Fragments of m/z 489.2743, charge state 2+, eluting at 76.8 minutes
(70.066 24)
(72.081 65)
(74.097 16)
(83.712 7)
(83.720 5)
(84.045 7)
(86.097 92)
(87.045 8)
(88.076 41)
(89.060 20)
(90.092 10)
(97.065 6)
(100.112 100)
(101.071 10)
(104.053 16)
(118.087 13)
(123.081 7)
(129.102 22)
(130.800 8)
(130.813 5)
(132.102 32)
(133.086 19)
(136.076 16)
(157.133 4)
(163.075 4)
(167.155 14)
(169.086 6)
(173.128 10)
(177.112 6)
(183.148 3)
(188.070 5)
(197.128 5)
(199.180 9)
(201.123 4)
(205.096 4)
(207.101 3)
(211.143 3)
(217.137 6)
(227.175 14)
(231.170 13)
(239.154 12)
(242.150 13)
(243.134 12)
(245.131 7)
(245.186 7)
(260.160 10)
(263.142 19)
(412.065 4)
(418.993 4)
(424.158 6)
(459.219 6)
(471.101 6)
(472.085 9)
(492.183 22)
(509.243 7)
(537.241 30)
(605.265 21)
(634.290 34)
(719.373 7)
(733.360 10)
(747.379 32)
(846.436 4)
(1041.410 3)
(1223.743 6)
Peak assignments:
m/z 132.10: y1 +L
m/z 231.17: y2 +V
m/z 424.16: b4
m/z 537.24: b5 +L
m/z 634.29: b6 +P
m/z 747.38: b7 +L
m/z 509.24: a5
m/z 70.07: imm(P)
m/z 72.08: imm(V)
m/z 86.10: imm(L/I)
Putative IDs:
  GHNDLPLVL, probability 0.98
PTMs: none | Theoretical neutral mass: 976.5342 Da | Precursor error: -0.1 ppm | Intensity explained: 35% | Cleavages seen: 5 of 8 | From protein: Dipeptidase 2 (DPEP2, Q9H4A9) | Location: 88-96 | Residues the ladder does not order: G1-D4

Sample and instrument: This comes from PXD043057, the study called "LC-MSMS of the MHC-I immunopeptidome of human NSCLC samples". Sample: Homo sapiens. Recorded for this sample: material: lung tumor tissue; clinical group: non-small cell lung carcinoma; extract: MHC class I immunoprecipitation (W6/32), eluted peptides. Enzyme field: none; sample not digested. Which instrument? orbitrap.